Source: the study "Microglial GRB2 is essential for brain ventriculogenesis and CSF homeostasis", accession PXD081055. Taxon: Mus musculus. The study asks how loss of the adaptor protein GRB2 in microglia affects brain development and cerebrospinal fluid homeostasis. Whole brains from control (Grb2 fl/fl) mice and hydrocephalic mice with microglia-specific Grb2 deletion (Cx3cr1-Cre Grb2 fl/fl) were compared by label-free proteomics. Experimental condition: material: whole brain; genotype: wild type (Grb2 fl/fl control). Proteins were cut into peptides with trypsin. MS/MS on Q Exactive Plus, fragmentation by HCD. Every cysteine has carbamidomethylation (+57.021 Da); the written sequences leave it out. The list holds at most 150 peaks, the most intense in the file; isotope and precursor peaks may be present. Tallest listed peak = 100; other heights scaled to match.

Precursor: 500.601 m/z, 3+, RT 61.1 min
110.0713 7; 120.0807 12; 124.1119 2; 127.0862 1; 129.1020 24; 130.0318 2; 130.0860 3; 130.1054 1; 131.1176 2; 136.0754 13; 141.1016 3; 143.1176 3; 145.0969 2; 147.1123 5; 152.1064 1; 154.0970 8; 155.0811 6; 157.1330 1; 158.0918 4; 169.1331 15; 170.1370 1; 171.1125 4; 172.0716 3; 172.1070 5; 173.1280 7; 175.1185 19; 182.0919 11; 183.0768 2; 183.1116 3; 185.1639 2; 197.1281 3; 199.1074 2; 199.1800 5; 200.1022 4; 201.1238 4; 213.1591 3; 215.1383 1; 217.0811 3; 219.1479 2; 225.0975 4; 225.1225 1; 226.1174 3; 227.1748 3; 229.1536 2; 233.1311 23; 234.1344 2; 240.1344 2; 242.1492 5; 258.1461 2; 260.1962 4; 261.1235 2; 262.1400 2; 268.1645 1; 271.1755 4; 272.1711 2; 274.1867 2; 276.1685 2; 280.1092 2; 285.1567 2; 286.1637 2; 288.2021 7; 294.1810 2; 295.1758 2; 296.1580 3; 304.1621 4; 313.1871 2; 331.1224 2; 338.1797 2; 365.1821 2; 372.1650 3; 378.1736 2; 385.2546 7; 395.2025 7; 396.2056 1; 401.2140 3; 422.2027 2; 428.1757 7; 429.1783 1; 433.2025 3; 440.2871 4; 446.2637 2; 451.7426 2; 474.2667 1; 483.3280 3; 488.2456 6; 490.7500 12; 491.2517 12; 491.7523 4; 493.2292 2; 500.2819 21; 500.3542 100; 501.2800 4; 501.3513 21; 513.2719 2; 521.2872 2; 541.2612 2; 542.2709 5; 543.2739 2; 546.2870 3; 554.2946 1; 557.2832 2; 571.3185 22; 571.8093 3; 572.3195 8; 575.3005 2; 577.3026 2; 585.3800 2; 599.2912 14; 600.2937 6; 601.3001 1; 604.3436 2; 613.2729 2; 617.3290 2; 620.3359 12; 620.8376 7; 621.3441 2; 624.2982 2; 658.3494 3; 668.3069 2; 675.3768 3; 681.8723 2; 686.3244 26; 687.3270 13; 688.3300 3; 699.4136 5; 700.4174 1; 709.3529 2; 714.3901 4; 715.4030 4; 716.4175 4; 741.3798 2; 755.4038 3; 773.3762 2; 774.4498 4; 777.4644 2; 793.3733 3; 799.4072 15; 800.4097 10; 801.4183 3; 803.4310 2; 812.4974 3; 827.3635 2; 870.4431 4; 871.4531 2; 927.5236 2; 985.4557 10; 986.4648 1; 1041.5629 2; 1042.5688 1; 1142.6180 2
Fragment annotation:
175.1185: y1
288.2021: y2
474.2667: y4
571.3185: y5
286.1637: y5++
699.4136: y6
812.4974: y7
927.5236: y8
1041.5629: y9
521.2872: y9++
1142.6180: y10
571.8093: y10++
620.3359: y11++
261.1235: b2
158.0918: y1-NH3
271.1755: y2-NH3
554.2946: y5-NH3
197.1281: b2-CH4SO
294.1810: b3-CH4SO
624.2982: b6-CH4SO
233.1311: a2
331.1224: int(TND)
428.1757: int(PTND)
541.2612: int(PTNDL)
234.1344: a2 isotope
429.1783: int(PTND) isotope
572.3195: y5 isotope
620.8376: y11++ isotope
621.3441: y11++ 2nd isotope
700.4174: y6 isotope
1042.5688: y9 isotope
Hits: {"M(ox)IPTNDLKPGELR": "confident, 99%"}
Monoisotopic mass: 1498.7814 Da
Bonds covered: 10 of 12
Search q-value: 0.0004
Specificity: one end was not made by the enzyme